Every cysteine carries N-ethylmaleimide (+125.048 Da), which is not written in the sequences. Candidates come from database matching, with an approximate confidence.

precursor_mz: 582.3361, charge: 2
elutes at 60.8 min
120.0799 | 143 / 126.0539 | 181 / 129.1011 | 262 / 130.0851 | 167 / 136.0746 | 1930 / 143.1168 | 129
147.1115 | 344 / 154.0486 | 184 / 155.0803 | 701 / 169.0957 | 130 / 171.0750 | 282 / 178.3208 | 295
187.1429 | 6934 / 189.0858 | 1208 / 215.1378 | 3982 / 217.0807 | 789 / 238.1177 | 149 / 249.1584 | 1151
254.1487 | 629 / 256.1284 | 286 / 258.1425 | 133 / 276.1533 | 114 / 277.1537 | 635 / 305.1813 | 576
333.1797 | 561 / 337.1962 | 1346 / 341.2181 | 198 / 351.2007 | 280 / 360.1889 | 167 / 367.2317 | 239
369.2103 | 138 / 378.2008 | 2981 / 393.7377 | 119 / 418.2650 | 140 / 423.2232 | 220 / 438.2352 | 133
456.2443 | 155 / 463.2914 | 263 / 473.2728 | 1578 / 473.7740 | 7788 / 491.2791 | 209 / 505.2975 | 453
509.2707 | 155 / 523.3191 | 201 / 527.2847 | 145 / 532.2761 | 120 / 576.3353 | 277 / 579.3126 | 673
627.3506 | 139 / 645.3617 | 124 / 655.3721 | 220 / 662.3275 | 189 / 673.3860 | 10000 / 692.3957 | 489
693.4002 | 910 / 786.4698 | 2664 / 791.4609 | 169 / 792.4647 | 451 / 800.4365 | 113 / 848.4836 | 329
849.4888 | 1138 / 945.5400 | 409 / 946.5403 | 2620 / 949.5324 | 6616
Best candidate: TLYLPASISAK
Chance of being right: 0.99
Elemental formula: C54H90N12O16 | Calculated monoisotopic mass: 1162.6598 Da | Precursor mass error: -1.8 ppm | Bonds covered: 8 of 10 | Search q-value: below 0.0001 | Precursor neutral mass: 1162.658 Da | Order not shown by the fragments: T1-L2, S9-A10
Identified fragments:
* 129.1011 = y1-H2O
* 130.0851 = y1-NH3
* 136.0746 = imm(Y)
* 147.1115 = y1
* 169.0957 = internal-PA
* 187.1429 = a2
* 215.1378 = b2
* 238.1177 = internal-PAS-H2O
* 249.1584 = internal-LY-CO
* 256.1284 = internal-PAS
* 277.1537 = internal-LY
* 305.1813 = y3
* 337.1962 = y7(2+)
* 360.1889 = b3-H2O
* 369.2103 = internal-LPAS
* 378.2008 = b3
* 393.7377 = y8(2+)
* 418.2650 = y4
* 456.2443 = internal-PASIS
* 463.2914 = a4
* 473.2728 = b4-H2O
* 491.2791 = b4
* 505.2975 = y5
* 527.2847 = internal-PASISA
* 576.3353 = y6
* 655.3721 = y7-H2O
* 673.3860 = y7
* 786.4698 = y8
* 949.5324 = y9

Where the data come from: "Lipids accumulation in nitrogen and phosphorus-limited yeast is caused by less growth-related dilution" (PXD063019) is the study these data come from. The study covers Yarrowia lipolytica and Rhodotorula toruloides. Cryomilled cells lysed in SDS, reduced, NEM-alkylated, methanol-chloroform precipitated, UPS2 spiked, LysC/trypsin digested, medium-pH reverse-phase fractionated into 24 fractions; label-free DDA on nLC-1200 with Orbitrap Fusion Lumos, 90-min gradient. Recorded for this sample: strain: IFO0880; material: cells; method: label-free data-dependent acquisition, Orbitrap Fusion Lumos. The peptides come from proteins digested with trypsin. Fragment ions were generated by HCD.